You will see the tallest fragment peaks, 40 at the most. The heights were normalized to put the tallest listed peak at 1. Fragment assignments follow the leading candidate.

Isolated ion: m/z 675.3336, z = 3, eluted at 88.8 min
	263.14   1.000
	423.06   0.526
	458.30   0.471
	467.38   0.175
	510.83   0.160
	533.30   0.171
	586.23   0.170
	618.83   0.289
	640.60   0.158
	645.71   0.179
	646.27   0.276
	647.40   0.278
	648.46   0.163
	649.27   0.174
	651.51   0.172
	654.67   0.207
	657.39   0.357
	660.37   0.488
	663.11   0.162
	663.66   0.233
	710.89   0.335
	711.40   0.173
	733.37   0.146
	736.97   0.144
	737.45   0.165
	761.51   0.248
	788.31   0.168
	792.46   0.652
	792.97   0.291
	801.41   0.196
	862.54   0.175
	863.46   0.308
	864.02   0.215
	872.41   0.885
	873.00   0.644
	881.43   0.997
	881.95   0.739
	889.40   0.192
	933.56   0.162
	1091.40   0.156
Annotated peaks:
263.14  y2 +PF
423.06  y3 +C(+57.02)
586.23  y4 +Y
788.31  y6 +TT
889.40  y7 +T
1091.40  y9 +SD
761.51  b4
862.54  b5 +T
933.56  b6 +A
467.38  b6²⁺
510.83  b7²⁺ +S
618.83  b9²⁺ +DT
801.41  b12²⁺ +TTY
881.43  b13²⁺ +C(+57.02)
660.37  b10-H2O²⁺
710.89  b11-H2O²⁺
792.46  b12-H2O²⁺
872.41  b13-H2O²⁺ or y7-NH3
Candidates, best first: {"(+304.21)-TELLTASDTTTYC(+57.02)PF": "99%"}
Modifications: a TMTpro tag on the N-terminus and carbamidomethylation on C13
Molecular formula: C83[13C]7H139N17[15N]2O31S
Share of listed intensity explained: 54%
Backbone bonds with an ion: 9 of 14
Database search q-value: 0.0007
Protein's organism: Streptomyces formicae
Measured neutral mass: 2022.979 Da
Specificity: one end was not made by the enzyme

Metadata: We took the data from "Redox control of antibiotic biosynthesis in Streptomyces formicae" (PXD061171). Sample: Streptomyces formicae. Conditions of this sample: material: whole-cell biomass; medium: SFM agar; time: 5 days growth. Proteins were subjected to digestion with trypsin. Instrument and fragmentation method: Orbitrap Eclipse, CID. Fragment tolerance: 0.5 m/z.